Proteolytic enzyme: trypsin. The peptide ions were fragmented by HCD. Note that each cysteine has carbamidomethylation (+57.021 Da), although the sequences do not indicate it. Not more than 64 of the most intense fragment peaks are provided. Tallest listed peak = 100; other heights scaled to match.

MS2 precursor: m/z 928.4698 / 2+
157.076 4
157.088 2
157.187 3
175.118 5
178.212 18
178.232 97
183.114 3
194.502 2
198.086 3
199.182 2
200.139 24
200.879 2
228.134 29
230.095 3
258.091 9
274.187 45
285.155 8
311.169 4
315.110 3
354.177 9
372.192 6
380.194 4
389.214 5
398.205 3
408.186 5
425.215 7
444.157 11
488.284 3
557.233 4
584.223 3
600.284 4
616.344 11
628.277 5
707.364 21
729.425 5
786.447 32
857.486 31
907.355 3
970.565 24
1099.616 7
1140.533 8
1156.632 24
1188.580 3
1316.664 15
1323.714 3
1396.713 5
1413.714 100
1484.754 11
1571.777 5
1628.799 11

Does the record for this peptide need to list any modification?
None.

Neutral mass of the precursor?
In daltons, 1854.925, from (m/z − 1.00728) × 2.

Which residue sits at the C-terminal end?
Arginine, i.e. R.

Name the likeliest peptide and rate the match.
NLGSAPCGELAGLQVDVR 0.99

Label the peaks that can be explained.
175.118 (y1+); 274.187 (y2+); 389.214 (y3+); 488.284 (y4+); 616.344 (y5+); 729.425 (y6+); 786.447 (y7+); 857.486 (y8+); 970.565 (y9+); 1099.616 (y10+); 1156.632 (y11+); 1316.664 (y12+); 1413.714 (y13+); 707.364 (y13++); 1484.754 (y14+); 1571.777 (y15+); 1628.799 (y16+); 228.134 (b2+); 285.155 (b3+); 372.192 (b4+); 354.177 (b4-H2O+); 425.215 (b5-H2O+); 200.139 (a2+); 230.095 (PC-CO internal); 258.091 (PC internal); 315.110 (PCG internal); 444.157 (PCGE internal); 628.277 (PCGELA internal)

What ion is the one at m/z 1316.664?
At m/z 1316.664: y12+, corresponding to the last 12 residues (CGELAGLQVDVR), charge 1+.